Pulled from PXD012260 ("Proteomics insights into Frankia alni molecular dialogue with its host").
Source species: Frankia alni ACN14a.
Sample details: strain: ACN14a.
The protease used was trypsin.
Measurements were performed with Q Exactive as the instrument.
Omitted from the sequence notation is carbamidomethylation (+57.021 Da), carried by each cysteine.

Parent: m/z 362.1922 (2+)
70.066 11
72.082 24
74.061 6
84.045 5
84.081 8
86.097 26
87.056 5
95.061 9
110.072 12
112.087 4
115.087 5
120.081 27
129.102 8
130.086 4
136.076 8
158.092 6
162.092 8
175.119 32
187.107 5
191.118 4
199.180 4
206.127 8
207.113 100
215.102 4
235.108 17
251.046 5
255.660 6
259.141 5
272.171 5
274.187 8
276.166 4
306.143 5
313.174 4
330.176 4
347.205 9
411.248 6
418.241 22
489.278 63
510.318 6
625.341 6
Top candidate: SFAAATR (confidence 0.99)
PTMs: none | Elemental formula: C31H50N10O10 | Explained intensity: 60% | Bonds covered: 5 of 6 | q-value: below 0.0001 | From protein: Neutral metalloproteinase (FRAAL4610, Q0RGY3) | Protein's organism: Frankia alni | Precursor neutral mass: 722.370 Da | Residues the ladder does not order: S1-F2
Matched peaks:
74.061 imm(T)
112.087 imm(R-17)
120.081 imm(F)
158.092 y1-17
175.119 y1
207.113 a2
235.108 b2
259.141 y2-17
276.166 y2
306.143 b3
330.176 y3-17
347.205 y3
418.241 y4
489.278 y5